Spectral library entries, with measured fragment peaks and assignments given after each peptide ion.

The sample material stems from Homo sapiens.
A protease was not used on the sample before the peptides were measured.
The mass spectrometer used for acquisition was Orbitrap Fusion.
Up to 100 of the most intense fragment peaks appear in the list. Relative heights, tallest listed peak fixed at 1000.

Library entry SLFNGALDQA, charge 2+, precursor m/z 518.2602
84.044 (rel. 66) "imm Q-NH3"
84.081 (rel. 70)
86.097 (rel. 569) "imm L/I"
87.055 (rel. 32) "imm N"
88.039 (rel. 29) "imm D"
89.060 (rel. 210)
90.055 (rel. 30) "y1"
101.071 (rel. 35) "imm Q"
102.055 (rel. 31)
120.081 (rel. 99) "imm F"
128.107 (rel. 26)
132.102 (rel. 179)
133.086 (rel. 163)
136.076 (rel. 224)
155.118 (rel. 18)
166.053 (rel. 103)
168.049 (rel. 18)
173.080 (rel. 48)
173.128 (rel. 468) "a2"
173.486 (rel. 43)
178.115 (rel. 30)
183.113 (rel. 19) "b2-H2O"
185.165 (rel. 32)
197.129 (rel. 20)
199.180 (rel. 27)
200.140 (rel. 88)
201.087 (rel. 37) "y2-NH3"
201.124 (rel. 134) "b2"
213.160 (rel. 25)
215.139 (rel. 29)
218.114 (rel. 21) "y2"
219.134 (rel. 21)
228.135 (rel. 67)
229.119 (rel. 26)
230.150 (rel. 18)
243.134 (rel. 51)
244.094 (rel. 30)
256.093 (rel. 22)
257.196 (rel. 57)
279.137 (rel. 54)
295.166 (rel. 48)
299.062 (rel. 73)
316.114 (rel. 31) "y3-NH3"
316.186 (rel. 20)
333.141 (rel. 21) "y3"
348.191 (rel. 18) "b3"
353.218 (rel. 79)
357.176 (rel. 24) "int LDQ"
392.223 (rel. 17)
403.218 (rel. 21)
413.240 (rel. 148)
419.146 (rel. 24)
446.225 (rel. 32) "y4"
447.139 (rel. 55)
452.168 (rel. 32)
452.770 (rel. 37)
460.283 (rel. 48)
465.149 (rel. 24)
477.156 (rel. 31)
498.196 (rel. 19)
500.314 (rel. 51)
500.742 (rel. 27)
502.228 (rel. 18) "b5-NH3"
503.108 (rel. 18)
509.313 (rel. 26)
509.711 (rel. 18)
513.339 (rel. 23)
514.375 (rel. 19)
543.371 (rel. 22)
555.257 (rel. 20)
572.283 (rel. 22) "b6-H2O"
573.266 (rel. 36) "b6-NH3"
590.293 (rel. 37) "b6"
592.177 (rel. 31)
622.190 (rel. 97)
623.184 (rel. 29)
642.418 (rel. 38)
669.432 (rel. 30)
676.402 (rel. 20)
686.353 (rel. 23) "b7-NH3"
703.378 (rel. 37) "b7"
740.465 (rel. 120)
755.502 (rel. 26)
756.504 (rel. 81)
776.382 (rel. 35)
804.295 (rel. 24)
807.493 (rel. 115)
818.404 (rel. 22) "b8"
823.502 (rel. 175)
834.304 (rel. 87)
835.400 (rel. 22) "y8"
836.300 (rel. 46)
868.585 (rel. 19)
869.587 (rel. 116)
903.525 (rel. 129)
905.421 (rel. 72)
946.461 (rel. 24) "b9"
1016.410 (rel. 39)
1034.421 (rel. 1000)
1035.503 (rel. 228)
Assignment confidence: high

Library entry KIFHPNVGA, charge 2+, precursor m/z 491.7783
84.080 (rel. 86) "imm K-NH3"
86.096 (rel. 16) "imm L/I"
90.054 (rel. 12) "y1"
110.071 (rel. 35) "imm H"
129.102 (rel. 58)
147.076 (rel. 17) "y2"
197.165 (rel. 14)
212.103 (rel. 49)
235.119 (rel. 10)
285.135 (rel. 29)
311.171 (rel. 17)
346.698 (rel. 12)
398.218 (rel. 24)
426.213 (rel. 13)
457.241 (rel. 57) "y5"
482.781 (rel. 10)
498.320 (rel. 12) "a4"
526.314 (rel. 70) "b4"
565.357 (rel. 11)
693.405 (rel. 10)
720.383 (rel. 32) "b6-NH3"
737.411 (rel. 76) "b6"
741.369 (rel. 23) "y7"
791.458 (rel. 13)
808.481 (rel. 39) "a7"
836.478 (rel. 43) "b7"
854.451 (rel. 29) "y8"
863.512 (rel. 12)
893.498 (rel. 24) "b8"
911.579 (rel. 13)
965.523 (rel. 22)
965.588 (rel. 13)
982.546 (rel. 1000) "parent"
982.616 (rel. 461)
Assignment confidence: high